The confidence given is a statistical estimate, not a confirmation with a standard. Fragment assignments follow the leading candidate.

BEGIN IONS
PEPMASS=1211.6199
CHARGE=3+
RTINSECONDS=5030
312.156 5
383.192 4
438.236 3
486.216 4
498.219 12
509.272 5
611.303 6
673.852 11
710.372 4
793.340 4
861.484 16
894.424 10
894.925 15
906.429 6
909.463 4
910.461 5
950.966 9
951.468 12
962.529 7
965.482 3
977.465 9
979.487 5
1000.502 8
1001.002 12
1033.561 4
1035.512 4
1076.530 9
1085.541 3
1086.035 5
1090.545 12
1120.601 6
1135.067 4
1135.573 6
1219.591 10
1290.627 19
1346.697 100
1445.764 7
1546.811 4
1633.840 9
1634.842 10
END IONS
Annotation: 438.236 (y4), 509.272 (y5 +A), 861.484 (y9), 962.529 (y10 +T), 1033.561 (y11 +A), 1120.601 (y12 +S), 1346.697 (y14 +PE), 673.852 (y14^2), 1445.764 (y15 +V), 1546.811 (y16 +T), 1633.840 (y17 +S), 793.340 (b6), 906.429 (b7 +L), 977.465 (b8 +A), 1090.545 (b9 +I), 1219.591 (b10 +E), 1290.627 (b11 +A), 894.424 (b16^2), 950.966 (b17^2 +L), 1000.502 (b18^2 +V), 1035.512 (b19-NH3^2), 1085.541 (b20-H2O^2), 1086.035 (b20-NH3^2), 1135.067 (b21-H2O^2), 312.156 (PVD internal), 383.192 (APVD internal), 498.219 (PVDAD internal), 611.303 (PVDADL internal), 894.925 (b16^2 iso1), 951.468 (b17^2 iso1), 1001.002 (b18^2 iso1), 1135.573 (b21-H2O^2 iso1), 1634.842 (y17 iso1)
Peptide call: YRC[Carbamidomethyl]GQQLAIEAPVDADLVSTVPESATPAALAYAGK - secure, 99%
Elemental formula: C159H254N42O53S
Theoretical neutral mass: 3631.8192 Da
Mass error: +5.1 ppm
Share of listed intensity explained: 91%
Bonds covered: 18 of 34
Protein's organism: Homo sapiens

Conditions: Sample organism: Homo sapiens. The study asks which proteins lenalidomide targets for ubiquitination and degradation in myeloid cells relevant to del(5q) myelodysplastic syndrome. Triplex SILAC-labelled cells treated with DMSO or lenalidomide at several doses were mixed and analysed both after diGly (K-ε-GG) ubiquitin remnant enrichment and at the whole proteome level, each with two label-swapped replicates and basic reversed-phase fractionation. Experimental condition: extract: whole proteome; method: triplex SILAC (light/medium/heavy), basic reversed-phase fractionation, Q Exactive; silac mix: light DMSO, medium lenalidomide 1 uM, heavy lenalidomide 10 uM; fraction: 11. Cleavage enzyme: trypsin. Fragmentation mode: HCD.